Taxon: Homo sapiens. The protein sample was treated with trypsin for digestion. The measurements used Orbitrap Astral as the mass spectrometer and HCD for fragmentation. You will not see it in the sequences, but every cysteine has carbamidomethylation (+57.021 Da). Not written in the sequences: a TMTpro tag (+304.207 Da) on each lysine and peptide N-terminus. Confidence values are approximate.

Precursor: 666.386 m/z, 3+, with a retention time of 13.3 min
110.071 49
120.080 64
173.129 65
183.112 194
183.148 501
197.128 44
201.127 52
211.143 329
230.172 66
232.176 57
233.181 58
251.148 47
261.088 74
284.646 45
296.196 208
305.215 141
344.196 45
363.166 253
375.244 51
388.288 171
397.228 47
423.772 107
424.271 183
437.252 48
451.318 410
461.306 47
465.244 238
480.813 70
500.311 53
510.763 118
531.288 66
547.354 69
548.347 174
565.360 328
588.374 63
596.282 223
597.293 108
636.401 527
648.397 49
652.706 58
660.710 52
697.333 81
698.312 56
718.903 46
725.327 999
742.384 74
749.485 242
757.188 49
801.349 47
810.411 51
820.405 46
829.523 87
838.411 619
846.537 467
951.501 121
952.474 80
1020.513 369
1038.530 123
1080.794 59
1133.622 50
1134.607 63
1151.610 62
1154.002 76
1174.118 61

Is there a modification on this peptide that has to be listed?
None to report.

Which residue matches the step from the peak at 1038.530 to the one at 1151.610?
The step is 113.080; leucine or isoleucine (L/I) has residue mass 113.084 and matches it.

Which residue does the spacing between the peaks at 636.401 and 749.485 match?
Observed difference: 113.084. Matching residue: leucine or isoleucine (L/I). Residue mass: 113.084.

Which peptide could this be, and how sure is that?
1. CMELISLPLANK (0.99)

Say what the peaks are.
183.148: int. LP-CO, 211.143: int. LP, 261.088: int. ME, 305.215: cleaved tag, 375.244: y4++, 423.772: y5++, 437.252: a1, 451.318: y1, 465.244: b1, 547.354: y2-H2O, 565.360: y2, 596.282: b2, 636.401: y3, 660.710: p-NH3+++, 697.333: a3, 725.327: b3, 749.485: y4, 810.411: a4, 820.405: b4-H2O, 829.523: y5-NH3, 838.411: b4, 846.537: y5, 951.501: b5, 1020.513: b6-H2O, 1038.530: b6, 1133.622: b7-H2O, 1151.610: b7

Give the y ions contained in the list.
y1, y2, y3, y4 and y5.

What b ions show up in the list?
b1, b2, b3, b4, b5, b6 and b7.

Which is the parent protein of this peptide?
Rabenosyn-5 (RBSN, Q9H1K0), residues 190 to 201.